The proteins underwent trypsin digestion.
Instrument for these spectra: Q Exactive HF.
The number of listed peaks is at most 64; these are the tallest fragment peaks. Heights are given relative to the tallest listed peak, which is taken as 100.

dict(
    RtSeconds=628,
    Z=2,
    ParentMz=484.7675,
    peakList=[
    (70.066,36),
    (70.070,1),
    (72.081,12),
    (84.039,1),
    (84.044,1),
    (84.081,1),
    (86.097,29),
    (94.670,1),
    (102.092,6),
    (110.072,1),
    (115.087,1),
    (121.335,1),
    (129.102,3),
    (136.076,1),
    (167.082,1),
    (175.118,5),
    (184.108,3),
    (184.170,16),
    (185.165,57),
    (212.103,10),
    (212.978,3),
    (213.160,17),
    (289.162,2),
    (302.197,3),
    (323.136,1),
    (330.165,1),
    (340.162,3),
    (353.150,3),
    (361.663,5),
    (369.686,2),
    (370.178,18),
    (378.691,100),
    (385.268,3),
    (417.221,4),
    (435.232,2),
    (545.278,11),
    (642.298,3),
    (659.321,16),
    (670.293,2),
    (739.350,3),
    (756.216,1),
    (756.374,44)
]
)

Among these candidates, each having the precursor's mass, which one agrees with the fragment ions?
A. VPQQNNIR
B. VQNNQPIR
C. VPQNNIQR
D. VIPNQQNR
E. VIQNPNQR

Answer: D

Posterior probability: 99%
Fragment ions: 175.118 (y1), 289.162 (y2), 417.221 (y3), 545.278 (y4), 659.321 (y5), 330.165 (y5(2+)), 756.374 (y6), 378.691 (y6(2+)), 435.232 (y7(2+)), 213.160 (b2), 642.298 (y5-NH3), 739.350 (y6-NH3), 370.178 (y6-NH3(2+)), 185.165 (a2), 184.108 (int(PN-CO)), 212.103 (int(PN)), 340.162 (int(PNQ)), 70.066 (imm. P), 72.081 (imm. V), 84.044 (imm. Q-NH3), 86.097 (imm. L/I)